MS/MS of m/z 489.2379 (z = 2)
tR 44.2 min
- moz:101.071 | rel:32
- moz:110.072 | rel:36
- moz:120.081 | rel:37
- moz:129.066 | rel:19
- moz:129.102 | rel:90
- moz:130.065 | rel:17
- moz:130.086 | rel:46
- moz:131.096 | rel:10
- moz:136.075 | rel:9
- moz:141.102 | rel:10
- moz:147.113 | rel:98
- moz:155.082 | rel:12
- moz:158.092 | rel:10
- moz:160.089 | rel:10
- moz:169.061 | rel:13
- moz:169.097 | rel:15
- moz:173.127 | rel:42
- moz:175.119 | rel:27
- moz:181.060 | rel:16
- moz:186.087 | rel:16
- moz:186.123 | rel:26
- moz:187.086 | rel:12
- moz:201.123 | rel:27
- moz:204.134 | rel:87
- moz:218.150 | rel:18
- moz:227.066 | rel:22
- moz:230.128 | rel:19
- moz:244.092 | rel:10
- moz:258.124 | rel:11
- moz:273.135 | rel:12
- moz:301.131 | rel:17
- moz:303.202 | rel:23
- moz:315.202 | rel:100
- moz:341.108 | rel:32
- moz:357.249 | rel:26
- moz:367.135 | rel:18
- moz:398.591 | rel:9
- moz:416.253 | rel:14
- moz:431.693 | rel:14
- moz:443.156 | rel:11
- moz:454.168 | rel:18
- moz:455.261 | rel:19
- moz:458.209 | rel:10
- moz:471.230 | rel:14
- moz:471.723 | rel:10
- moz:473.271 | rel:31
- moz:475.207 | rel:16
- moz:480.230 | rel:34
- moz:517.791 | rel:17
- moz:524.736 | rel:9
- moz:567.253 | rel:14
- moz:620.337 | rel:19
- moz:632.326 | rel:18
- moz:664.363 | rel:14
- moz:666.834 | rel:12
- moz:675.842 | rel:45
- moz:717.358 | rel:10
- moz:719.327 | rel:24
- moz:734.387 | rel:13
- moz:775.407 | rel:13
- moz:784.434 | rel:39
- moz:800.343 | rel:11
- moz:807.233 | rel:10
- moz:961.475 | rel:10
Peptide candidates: {"QDNFGTPAK": "99%"}
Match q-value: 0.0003
Protein's organism: Physcomitrium patens
Measured neutral mass: 976.461 Da
Identified fragments: a1 at 101.071 | imm F at 120.081 | y1-H2O at 129.102 | y1-NH3 at 130.086 | y1 at 147.113 | y2-NH3 at 201.123 | y2 at 218.150 | b2-NH3 at 227.066 | b2 at 244.092 | y3 at 315.202 | b3-NH3 at 341.108 | y4 at 416.253 | y5-H2O at 455.261 | y5 at 473.271 | parent-H2O^2+ at 480.230 | y6 at 620.337 | y7-NH3 at 717.358 | y7 at 734.387

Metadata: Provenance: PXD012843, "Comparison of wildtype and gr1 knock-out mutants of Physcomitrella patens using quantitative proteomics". Organism(s): Physcomitrium patens. Sample conditions: material: protonema; treatment: high light; time: 1 h; mixed genotypes: wild type background (plastid roGFP2 sensor line) and gr1 knockout. The proteins underwent trypsin digestion. MS/MS on Q Exactive, fragmentation by HCD.